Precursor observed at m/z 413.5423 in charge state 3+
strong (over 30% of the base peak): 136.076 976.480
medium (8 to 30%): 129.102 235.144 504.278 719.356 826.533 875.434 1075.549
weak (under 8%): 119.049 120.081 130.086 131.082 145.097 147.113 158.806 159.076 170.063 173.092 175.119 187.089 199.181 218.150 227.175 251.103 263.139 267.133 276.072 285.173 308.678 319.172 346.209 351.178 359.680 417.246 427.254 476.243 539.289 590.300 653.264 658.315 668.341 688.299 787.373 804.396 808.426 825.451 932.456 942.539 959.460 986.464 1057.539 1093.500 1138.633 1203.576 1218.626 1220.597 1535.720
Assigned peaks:
- 136.076: Imm-Y
- 145.097: int. TA-CO
- 173.092: int. TA
- 175.119: y_1
- 235.144: a_2
- 263.139: b_2
- 319.172: y_3
- 590.300: y_5
- 688.299: y_6-NH3
- 787.373: y_7-NH3
- 804.396: y_7
- 875.434: y_8
- 959.460: y_9-NH3
- 976.480: y_9
- 1057.539: y_10-H2O
- 1075.549: y_10
Sequences that fit:
#1 YVTAVDRDSGR	99%
Modified residues: none
Formula: C51H83N17O19
Calculated mass: 1237.6051 Da
Precursor mass error: -0.0 ppm
Protein match: Protocadherin Fat 1 (FAT1, Q14517)
Taxon: Homo sapiens
Order not shown by the fragments: V5-D6, R7-D8, S9-G10

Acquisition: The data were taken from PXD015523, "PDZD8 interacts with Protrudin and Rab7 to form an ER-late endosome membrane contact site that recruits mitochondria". The sample material stems from Homo sapiens. Sample conditions: strain: HCT116; material: cells; treatment: DSP crosslinking; extract: immunoprecipitation, on-bead tryptic digest. Peptides were generated by digestion with trypsin. Instrument used: Q Exactive Plus. Fragments with a clear isotope pattern were recalculated as singly charged ions.